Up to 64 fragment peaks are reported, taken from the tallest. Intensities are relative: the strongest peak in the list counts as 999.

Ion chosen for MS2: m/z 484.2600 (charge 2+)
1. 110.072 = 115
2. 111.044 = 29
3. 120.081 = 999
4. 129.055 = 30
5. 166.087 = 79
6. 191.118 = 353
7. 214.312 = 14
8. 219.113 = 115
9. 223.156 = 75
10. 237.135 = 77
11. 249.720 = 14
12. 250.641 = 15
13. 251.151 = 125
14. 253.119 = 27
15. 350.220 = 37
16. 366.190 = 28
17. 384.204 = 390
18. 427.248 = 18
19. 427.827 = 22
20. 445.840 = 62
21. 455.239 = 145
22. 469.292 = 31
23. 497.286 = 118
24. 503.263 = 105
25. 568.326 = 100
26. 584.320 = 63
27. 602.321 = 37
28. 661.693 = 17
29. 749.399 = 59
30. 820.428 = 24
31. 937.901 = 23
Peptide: FAFVHISF (90%)
PTMs: none; Monoisotopic mass: 966.4963 Da; Intensity explained: 87%; Protein match: Dual specificity protein kinase TTK (TTK, P33981); Residues: 142-149; Stretches of unproven order: F3-V4, H5-I6
Annotated peaks:
ion	m/z
y1	166.09
y2	253.12
y4	503.26
y6	749.40
y7	820.43
b2	219.11
y5-18	584.32
a2	191.12
internal HI-28	223.16
internal VH	237.14
internal HI	251.15
internal VHI	350.22
internal FVH	384.20
internal AFVH	455.24
internal FVHI	497.29
immonium H	110.07
immonium F	120.08

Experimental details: Taxon: Homo sapiens. Peptide fragmentation: HCD.